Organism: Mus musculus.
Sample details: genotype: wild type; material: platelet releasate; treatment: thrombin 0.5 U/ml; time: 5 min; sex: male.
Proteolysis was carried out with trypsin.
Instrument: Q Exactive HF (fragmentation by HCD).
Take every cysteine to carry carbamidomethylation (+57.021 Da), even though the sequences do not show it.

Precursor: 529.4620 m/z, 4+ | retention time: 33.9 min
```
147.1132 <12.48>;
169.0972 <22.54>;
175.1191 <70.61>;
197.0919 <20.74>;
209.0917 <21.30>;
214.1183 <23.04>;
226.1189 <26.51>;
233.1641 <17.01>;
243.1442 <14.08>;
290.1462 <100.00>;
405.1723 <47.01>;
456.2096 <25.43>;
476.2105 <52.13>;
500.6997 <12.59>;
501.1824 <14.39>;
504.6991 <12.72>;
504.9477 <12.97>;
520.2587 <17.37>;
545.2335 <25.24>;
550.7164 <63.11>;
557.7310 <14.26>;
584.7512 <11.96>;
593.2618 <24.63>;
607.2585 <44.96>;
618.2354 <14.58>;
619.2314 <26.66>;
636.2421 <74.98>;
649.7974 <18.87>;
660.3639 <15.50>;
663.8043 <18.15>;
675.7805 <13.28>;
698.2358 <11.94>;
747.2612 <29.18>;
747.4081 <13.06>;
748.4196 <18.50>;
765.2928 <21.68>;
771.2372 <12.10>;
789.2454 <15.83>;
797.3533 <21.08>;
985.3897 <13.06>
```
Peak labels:
y1: 175.1191
y2: 290.1462
y3: 405.1723
y4: 476.2105
y5: 636.2421
y6: 789.2454
y16 4+: 504.6991
b2: 214.1183
b8: 985.3897
b9 2+: 550.7164
b10 2+: 607.2585
b11 2+: 663.8043
y5-H2O: 618.2354
y6-H2O: 771.2372
b2-NH3: 197.0919
int(NK): 243.1442
y16 4+ isotope: 504.9477
Potential peptides:
1. VNKECCHGDLLECADDR, carrying an aluminium ion in place of three protons (+23.958 Da) at an undetermined site, probability 0.90
From protein: Albumin (Alb, P07724)
Location: 265-281
Neutral mass: 2113.819 Da